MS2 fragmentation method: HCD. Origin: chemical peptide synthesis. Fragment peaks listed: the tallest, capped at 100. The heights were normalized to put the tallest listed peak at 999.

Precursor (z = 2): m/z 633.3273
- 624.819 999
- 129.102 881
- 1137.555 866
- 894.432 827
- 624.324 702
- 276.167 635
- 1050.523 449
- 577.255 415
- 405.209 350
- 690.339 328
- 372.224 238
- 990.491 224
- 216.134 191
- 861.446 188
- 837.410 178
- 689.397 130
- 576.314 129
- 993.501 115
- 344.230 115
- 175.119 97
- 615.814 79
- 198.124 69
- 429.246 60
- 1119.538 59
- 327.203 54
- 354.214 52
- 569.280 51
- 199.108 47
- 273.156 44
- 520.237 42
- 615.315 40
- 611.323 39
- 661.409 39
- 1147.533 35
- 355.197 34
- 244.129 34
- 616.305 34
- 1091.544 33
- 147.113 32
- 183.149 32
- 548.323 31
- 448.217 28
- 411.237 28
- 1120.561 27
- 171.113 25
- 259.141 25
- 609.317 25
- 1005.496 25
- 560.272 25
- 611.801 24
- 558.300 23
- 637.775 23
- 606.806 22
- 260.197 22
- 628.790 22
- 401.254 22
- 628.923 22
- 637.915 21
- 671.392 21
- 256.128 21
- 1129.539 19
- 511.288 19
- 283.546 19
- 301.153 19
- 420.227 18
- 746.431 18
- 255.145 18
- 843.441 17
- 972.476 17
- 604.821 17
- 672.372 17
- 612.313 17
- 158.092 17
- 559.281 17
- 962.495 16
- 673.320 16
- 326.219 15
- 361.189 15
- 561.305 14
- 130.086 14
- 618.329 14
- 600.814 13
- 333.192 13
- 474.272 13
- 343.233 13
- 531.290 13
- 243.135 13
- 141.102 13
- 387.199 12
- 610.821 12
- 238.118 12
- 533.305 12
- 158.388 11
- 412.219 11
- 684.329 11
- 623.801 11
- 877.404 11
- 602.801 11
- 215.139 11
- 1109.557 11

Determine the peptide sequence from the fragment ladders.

A precursor at m/z 633.3273 with charge 2+ means a neutral mass of 1264.640 Da.

Reading from the C-terminal end, the y series starts at water plus a proton (19.018):
y1 175.119: +156.101 = R
y2 276.167: +101.048 = T
y3 405.209: +129.042 = E
y4 520.237: +115.028 = D
y5 577.255: +57.018 = G
y6 690.339: +113.084 = L/I
y7 837.410: +147.071 = F
y8 894.432: +57.022 = G
y9 993.501: +99.069 = V
y10 1050.523: +57.022 = G
y11 1137.555: +87.032 = S
Last y ion to MH+: 128.09 = K

For the b series, read from the N-terminus and start from a proton (1.007):
b2 216.134: +215.127 = a mass that would fit K + S
b3 273.156: +57.022 = G
b4 372.224: +99.068 = V
b5 429.246: +57.022 = G
b6 576.314: +147.068 = F
b7 689.397: +113.083 = L/I
b9 861.446: +172.049 = a mass that would fit D + G
b10 990.491: +129.045 = E
b11 1091.544: +101.053 = T
Difference between MH+ less water and the last b ion: 156.09 = R

With a calculated mass of 1264.641 Da, KSGVGFLGDETR is the matched peptide. The masses do not tell L from I, so that choice is not read from the ladders.

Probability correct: 99%
Ions assigned: 624.82 [parent-17^2], 1137.56 [y11], 894.43 [y8], 624.32 [parent-18^2], 276.17 [y2], 1050.52 [y10], 577.26 [y5], 405.21 [y3], 690.34 [y6], 372.22 [b4], 990.49 [b10], 216.13 [b2], 861.45 [b9], 837.41 [y7], 689.40 [b7], 576.31 [b6], 993.50 [y9], 344.23 [a4], 175.12 [y1], 198.12 [b2-18], 429.25 [b5], 1119.54 [y11-18], 354.21 [b4-18], 569.28 [y11^2], 199.11 [b2-17], 273.16 [b3], 520.24 [y4], 355.20 [b4-17], 244.13 [internal-SGV], 1091.54 [b11], 548.32 [a6], 411.24 [b5-18], 171.11 [internal-LG], 259.14 [y2-17], 560.27 [y11-18^2], 558.30 [b6-18], 401.25 [a5], 671.39 [b7-18], 256.13 [b3-17], 301.15 [internal-SGVG], 255.15 [b3-18], 843.44 [b9-18], 972.48 [b10-18], 672.37 [b7-17], 158.09 [y1-17], 962.50 [a10], 673.32 [y6-17], 361.19 [internal-GVGF], 387.20 [y3-18], 412.22 [b5-17], 877.40 [y8-17]